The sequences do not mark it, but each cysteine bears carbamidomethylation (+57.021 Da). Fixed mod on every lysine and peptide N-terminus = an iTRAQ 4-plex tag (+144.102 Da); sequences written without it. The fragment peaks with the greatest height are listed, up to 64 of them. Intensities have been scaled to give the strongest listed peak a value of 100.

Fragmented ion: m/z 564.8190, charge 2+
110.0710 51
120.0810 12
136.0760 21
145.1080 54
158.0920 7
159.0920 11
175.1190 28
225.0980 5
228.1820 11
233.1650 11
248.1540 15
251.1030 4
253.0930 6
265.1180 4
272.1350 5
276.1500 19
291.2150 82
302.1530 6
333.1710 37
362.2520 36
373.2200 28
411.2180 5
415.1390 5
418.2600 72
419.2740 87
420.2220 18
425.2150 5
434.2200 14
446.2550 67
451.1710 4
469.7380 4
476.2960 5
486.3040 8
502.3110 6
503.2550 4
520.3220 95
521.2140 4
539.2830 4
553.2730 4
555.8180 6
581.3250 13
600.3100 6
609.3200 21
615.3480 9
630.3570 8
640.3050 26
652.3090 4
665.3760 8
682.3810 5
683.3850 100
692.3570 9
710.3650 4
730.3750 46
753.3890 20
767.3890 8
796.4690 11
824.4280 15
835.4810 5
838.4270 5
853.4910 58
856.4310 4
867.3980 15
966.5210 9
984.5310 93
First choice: MGIYTGAK
ID confidence: 99%
PTMs: only the fixed ones
Calculated monoisotopic mass: 1127.6253 Da
Mass error: -1.6 ppm
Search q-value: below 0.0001
Protein match: ATP-dependent 6-phosphofructokinase, platelet type (Pfkp, Q9WUA3)
Taxon: Mus musculus
Residues the ladder does not order: none
Fragment assignments:
110.0710 51 n/a
120.0810 12 n/a
136.0760 21 immonium Y
145.1080 54 cleaved tag
158.0920 7 n/a
159.0920 11 n/a
175.1190 28 n/a
225.0980 5 n/a
228.1820 11 n/a
233.1650 11 n/a
248.1540 15 a1
251.1030 4 n/a
253.0930 6 n/a
265.1180 4 internal YT
272.1350 5 n/a
276.1500 19 b1
291.2150 82 y1
302.1530 6 n/a
333.1710 37 b2
362.2520 36 y2
373.2200 28 n/a
411.2180 5 n/a
415.1390 5 n/a
418.2600 72 a3
419.2740 87 y3
420.2220 18 n/a
425.2150 5 n/a
434.2200 14 n/a
446.2550 67 b3
451.1710 4 n/a
469.7380 4 n/a
476.2960 5 n/a
486.3040 8 n/a
502.3110 6 y4-18
503.2550 4 n/a
520.3220 95 y4
521.2140 4 n/a
539.2830 4 n/a
553.2730 4 n/a
555.8180 6 precursor-18^2
581.3250 13 a4
600.3100 6 n/a
609.3200 21 b4
615.3480 9 n/a
630.3570 8 n/a
640.3050 26 n/a
652.3090 4 n/a
665.3760 8 y5-18
682.3810 5 n/a
683.3850 100 y5
692.3570 9 b5-18
710.3650 4 b5
730.3750 46 n/a
753.3890 20 n/a
767.3890 8 b6
796.4690 11 y6
824.4280 15 n/a
835.4810 5 y7-18
838.4270 5 b7
853.4910 58 y7
856.4310 4 n/a
867.3980 15 n/a
966.5210 9 n/a
984.5310 93 n/a

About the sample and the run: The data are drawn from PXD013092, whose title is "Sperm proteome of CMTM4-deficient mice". organism=Mus musculus. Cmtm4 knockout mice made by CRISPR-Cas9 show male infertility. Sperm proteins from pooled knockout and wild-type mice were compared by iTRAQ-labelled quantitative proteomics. Recorded for this sample: material: sperm; itraq mix: Cmtm4 knockout and wild type. The proteins were cleaved with trypsin. Instrument for these spectra: Q Exactive.